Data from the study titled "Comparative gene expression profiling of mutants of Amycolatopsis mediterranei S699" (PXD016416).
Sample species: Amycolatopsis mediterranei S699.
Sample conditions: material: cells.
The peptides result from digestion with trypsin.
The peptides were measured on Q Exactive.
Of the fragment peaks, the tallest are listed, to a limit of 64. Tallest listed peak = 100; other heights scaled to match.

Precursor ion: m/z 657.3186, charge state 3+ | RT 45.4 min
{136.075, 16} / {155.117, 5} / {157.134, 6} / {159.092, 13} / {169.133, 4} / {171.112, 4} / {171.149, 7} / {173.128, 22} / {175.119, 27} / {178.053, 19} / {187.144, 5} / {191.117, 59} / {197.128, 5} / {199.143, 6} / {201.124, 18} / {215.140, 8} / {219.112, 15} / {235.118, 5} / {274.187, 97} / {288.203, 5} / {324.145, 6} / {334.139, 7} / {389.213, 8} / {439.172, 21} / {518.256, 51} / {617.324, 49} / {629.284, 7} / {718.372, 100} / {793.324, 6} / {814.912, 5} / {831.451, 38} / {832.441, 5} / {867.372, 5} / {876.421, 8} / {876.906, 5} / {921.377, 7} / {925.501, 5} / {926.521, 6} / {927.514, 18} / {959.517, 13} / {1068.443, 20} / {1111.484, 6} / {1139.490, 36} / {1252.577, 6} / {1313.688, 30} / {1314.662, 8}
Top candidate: AFDWHPEQGALTVEDVR (0.99)
PTMs: none | Elemental formula: C88H128N24O28 | Monoisotopic mass: 1968.9330 Da | Explained intensity: 77% | Backbone bonds with an ion: 11 of 16 | Order not shown by the fragments: A1-F2, W4-Q8
Peaks accounted for: Imm-W 159.092, int. TV-CO 173.128, y1 175.119, int. LT-CO 187.144, a2 191.117, int. LT-H2O 197.128, int. TV 201.124, int. LT 215.140, b2 219.112, int. HP 235.118, y2 274.187, int. WH 324.145, b3 334.139, y3 389.213, int. DWH 439.172, y4 518.256, y5 617.324, y6 718.372, y7 831.451, y15++ 876.421, y9 959.517, b9 1068.443, b10 1139.490, b11 1252.577